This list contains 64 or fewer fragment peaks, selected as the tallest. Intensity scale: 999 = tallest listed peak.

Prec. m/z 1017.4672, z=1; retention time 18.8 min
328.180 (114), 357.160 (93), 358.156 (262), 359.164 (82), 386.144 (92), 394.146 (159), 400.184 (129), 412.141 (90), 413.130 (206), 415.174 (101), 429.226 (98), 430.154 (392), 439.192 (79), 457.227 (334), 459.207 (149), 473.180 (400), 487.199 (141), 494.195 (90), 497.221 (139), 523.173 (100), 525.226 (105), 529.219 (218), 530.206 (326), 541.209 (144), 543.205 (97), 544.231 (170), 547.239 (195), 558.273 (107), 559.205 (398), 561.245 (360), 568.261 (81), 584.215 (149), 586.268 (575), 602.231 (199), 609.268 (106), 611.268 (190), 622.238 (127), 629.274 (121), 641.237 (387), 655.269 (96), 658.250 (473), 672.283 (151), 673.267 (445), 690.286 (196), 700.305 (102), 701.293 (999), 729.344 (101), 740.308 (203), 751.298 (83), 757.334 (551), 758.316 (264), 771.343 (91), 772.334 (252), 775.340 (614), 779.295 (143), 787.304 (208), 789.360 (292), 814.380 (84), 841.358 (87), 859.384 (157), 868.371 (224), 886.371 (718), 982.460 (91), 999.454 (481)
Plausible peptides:
1) VEVEEDGQL (confident)
Modifications: none; Formula: C42H68N10O19; Calculated monoisotopic mass: 1016.4662 Da; Backbone bonds with an ion: 7 of 8; Precursor neutral mass: 1016.460 Da; Order taken from the database: V1-E2
What each peak is:
- b3+, 328.180
- int(EVE), 358.156
- int(EVE) M+1, 359.164
- y4-NH3+, 415.174
- a4+, 429.226
- int(EDGQ), 430.154
- b4+, 457.227
- int(VEED), 473.180
- int(EVEE), 487.199
- y5-NH3+, 544.231
- a5+, 558.273
- y5+, 561.245
- b5-H2O+, 568.261
- b5+, 586.268
- y6-H2O+, 672.283
- y6-NH3+, 673.267
- y6+, 690.286
- b6+, 701.293
- b7-H2O+, 740.308
- b7+, 758.316
- y7-H2O+, 771.343
- y7-NH3+, 772.334
- y7+, 789.360
- b8-H2O+, 868.371
- b8+, 886.371
- precursor-H2O+, 999.454

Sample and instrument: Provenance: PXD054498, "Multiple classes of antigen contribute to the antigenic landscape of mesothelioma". Taxonomy: Homo sapiens. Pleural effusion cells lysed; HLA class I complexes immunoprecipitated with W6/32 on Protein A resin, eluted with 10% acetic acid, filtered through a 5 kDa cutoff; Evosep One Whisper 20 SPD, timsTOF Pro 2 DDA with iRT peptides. The sample: material: pleural effusion cells; clinical group: epithelioid malignant pleural mesothelioma; extract: HLA class I peptides (W6/32 immunoprecipitation). A protease was not used on the sample before the peptides were measured. The instrument was Bruker Daltonics timsTOF series.